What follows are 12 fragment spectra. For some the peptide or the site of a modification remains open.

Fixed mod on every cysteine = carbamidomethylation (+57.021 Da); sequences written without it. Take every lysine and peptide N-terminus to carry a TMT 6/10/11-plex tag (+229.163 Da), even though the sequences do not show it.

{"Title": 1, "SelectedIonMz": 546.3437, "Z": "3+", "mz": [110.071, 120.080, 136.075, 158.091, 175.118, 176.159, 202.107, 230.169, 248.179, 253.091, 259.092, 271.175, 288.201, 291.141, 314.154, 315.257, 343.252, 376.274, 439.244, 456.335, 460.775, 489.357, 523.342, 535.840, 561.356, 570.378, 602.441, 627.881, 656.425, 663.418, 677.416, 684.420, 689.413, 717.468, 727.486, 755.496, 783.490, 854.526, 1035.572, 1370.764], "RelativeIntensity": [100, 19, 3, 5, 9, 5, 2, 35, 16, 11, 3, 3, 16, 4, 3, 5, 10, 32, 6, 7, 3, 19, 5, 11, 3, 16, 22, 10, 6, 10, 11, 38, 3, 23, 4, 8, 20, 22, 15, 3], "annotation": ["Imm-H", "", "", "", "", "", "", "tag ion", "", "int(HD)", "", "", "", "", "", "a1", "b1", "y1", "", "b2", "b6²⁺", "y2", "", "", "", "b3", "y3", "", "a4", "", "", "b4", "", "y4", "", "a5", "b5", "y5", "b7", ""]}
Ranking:
  ILNNVHDLLK	99%
Monoisotopic mass: 1636.0078 Da
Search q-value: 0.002
Species: Nematostella vectensis
Residues the ladder does not order: none

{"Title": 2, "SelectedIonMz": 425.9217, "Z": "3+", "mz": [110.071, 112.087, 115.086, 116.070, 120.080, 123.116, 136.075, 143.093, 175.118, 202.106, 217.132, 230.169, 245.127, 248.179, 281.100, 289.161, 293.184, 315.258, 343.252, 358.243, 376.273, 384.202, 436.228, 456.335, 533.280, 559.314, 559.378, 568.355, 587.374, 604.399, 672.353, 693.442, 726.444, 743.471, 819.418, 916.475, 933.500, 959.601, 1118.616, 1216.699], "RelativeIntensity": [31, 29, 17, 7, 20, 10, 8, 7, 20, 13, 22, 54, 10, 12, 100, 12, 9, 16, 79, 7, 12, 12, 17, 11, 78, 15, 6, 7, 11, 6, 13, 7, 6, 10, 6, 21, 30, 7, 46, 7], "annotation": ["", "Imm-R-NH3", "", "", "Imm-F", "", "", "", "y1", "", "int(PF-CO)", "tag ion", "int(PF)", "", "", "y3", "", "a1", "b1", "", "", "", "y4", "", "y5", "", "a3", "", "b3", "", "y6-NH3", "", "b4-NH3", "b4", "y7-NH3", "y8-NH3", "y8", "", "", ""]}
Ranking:
  LPFRPFGGR	95%
Monoisotopic mass: 1274.7451 Da
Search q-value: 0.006
Residues the ladder does not order: P2-F3

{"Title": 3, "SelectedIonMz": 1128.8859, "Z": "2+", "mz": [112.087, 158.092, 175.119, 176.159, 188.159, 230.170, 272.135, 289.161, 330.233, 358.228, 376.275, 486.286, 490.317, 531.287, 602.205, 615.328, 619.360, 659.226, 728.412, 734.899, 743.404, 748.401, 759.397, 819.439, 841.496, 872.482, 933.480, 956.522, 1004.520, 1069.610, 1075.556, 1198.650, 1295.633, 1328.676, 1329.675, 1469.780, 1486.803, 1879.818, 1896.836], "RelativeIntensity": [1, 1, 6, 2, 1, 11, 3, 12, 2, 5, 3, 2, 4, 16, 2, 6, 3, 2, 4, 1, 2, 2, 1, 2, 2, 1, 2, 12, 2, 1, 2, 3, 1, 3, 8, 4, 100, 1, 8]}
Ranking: unassigned

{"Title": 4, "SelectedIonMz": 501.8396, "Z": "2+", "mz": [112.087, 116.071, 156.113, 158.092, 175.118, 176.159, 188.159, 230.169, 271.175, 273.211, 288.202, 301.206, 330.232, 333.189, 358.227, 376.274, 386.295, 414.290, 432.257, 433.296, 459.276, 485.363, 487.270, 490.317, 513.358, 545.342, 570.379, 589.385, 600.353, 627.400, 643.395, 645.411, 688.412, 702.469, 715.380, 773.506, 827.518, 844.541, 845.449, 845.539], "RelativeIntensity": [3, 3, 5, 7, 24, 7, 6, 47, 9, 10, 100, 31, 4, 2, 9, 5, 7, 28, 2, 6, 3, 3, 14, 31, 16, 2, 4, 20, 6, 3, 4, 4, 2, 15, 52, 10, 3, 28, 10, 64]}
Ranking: no peptide assigned

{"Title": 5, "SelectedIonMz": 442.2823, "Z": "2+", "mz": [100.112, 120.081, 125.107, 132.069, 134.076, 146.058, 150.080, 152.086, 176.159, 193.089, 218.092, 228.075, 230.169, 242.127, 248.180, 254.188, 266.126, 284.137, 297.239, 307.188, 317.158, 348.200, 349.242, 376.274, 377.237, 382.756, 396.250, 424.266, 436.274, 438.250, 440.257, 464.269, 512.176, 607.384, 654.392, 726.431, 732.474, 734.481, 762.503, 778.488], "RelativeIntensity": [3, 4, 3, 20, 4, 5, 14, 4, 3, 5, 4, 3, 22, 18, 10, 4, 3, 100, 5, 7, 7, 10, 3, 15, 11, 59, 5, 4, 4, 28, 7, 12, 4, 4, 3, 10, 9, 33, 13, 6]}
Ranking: unassigned

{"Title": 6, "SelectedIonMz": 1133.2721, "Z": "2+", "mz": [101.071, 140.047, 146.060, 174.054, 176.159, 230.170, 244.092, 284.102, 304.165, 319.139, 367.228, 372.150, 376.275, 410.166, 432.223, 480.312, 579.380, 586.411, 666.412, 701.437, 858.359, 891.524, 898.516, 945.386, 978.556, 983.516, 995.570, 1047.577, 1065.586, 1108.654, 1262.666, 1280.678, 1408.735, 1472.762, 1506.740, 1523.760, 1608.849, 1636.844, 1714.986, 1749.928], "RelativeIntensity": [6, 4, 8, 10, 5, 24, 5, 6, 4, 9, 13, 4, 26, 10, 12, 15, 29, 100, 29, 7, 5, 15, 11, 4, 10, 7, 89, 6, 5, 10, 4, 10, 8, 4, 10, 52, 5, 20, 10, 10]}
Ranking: no peptide assigned

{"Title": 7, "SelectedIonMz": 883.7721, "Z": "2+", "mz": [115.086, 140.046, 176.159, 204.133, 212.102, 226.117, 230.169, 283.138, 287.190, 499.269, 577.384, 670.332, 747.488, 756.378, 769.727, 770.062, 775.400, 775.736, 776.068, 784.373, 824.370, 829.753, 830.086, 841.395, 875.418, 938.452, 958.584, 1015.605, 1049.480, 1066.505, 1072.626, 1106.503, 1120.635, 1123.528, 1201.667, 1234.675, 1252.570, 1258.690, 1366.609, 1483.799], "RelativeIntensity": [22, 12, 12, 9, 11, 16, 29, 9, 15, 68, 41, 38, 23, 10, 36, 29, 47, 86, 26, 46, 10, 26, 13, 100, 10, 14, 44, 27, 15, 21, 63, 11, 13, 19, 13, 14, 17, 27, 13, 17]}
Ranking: not identified

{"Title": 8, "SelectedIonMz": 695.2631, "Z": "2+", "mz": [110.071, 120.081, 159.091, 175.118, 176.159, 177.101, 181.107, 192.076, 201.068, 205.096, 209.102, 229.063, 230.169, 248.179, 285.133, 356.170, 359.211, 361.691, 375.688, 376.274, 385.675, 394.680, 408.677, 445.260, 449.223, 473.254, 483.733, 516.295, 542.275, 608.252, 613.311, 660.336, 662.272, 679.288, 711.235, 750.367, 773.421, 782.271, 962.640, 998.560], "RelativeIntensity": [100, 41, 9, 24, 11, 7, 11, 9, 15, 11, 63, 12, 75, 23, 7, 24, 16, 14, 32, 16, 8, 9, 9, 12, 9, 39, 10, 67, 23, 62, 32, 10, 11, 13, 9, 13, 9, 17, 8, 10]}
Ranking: unknown

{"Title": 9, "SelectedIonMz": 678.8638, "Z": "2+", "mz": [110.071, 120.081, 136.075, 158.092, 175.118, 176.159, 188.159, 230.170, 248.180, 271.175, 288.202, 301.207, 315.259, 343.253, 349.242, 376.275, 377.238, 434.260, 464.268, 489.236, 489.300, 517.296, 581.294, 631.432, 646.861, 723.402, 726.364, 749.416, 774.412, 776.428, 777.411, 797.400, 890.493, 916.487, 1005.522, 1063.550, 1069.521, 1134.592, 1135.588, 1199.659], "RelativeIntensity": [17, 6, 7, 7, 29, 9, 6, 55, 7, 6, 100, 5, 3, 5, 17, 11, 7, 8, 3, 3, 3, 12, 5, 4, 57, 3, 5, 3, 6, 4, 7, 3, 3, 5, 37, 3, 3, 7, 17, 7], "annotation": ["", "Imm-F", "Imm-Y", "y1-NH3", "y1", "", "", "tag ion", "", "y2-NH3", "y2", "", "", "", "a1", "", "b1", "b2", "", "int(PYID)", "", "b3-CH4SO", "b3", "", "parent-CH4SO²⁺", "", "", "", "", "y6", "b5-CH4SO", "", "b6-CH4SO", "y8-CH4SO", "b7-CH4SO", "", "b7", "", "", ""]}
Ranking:
  FGM[+15.9949]PYIDLR	70%

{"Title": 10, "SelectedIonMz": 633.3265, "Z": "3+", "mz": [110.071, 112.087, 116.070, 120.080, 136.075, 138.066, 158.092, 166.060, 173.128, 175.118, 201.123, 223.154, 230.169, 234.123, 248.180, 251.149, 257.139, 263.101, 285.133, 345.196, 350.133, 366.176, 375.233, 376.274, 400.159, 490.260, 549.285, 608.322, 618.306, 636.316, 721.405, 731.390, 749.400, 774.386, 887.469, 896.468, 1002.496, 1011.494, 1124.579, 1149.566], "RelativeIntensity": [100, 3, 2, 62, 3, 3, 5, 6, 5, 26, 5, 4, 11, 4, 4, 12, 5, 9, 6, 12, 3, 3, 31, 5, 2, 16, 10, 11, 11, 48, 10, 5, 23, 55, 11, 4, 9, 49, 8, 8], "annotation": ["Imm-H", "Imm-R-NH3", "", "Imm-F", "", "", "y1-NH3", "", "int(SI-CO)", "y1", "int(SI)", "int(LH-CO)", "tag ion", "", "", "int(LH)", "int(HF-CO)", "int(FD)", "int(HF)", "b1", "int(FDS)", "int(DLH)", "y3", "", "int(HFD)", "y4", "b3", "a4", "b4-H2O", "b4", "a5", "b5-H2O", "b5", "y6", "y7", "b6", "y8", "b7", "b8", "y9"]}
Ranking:
  DFGSIFDLHFDSIR	99%
Monoisotopic mass: 1896.9573 Da
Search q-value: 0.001
Species: Nematostella vectensis
Residues the ladder does not order: F2-G3, H9-F10, S12-I13

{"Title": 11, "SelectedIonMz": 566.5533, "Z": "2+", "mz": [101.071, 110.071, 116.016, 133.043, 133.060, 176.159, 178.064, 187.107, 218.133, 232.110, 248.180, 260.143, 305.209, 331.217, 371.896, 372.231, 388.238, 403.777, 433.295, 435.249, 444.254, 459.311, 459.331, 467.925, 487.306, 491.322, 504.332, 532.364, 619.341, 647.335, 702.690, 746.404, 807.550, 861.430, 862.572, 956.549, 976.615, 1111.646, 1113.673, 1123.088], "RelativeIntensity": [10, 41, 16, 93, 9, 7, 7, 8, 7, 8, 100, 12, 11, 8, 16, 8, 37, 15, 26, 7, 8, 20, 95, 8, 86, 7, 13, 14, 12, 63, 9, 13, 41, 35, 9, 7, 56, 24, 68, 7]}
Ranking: none found

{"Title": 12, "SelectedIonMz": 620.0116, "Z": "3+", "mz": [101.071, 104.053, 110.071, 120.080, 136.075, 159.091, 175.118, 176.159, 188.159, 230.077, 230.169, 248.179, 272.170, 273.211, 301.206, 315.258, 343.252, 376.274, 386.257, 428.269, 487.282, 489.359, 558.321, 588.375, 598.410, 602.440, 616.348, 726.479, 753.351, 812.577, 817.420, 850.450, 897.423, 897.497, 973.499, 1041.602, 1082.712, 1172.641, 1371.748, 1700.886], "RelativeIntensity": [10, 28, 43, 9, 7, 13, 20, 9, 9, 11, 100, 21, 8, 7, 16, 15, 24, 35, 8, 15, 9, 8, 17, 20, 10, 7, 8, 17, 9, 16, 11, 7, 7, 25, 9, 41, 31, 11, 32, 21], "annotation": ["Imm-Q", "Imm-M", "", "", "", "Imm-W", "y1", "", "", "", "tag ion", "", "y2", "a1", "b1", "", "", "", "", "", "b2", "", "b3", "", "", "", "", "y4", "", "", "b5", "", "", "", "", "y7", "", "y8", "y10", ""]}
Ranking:
  AWAQMPSMPKPR	98%
Monoisotopic mass: 1857.0159 Da
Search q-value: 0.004
Species: Nematostella vectensis
Residues the ladder does not order: P6-M8, P9-K10

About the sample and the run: The sample derives from Nematostella vectensis. Proteolysis: trypsin. Instrument = Q Exactive.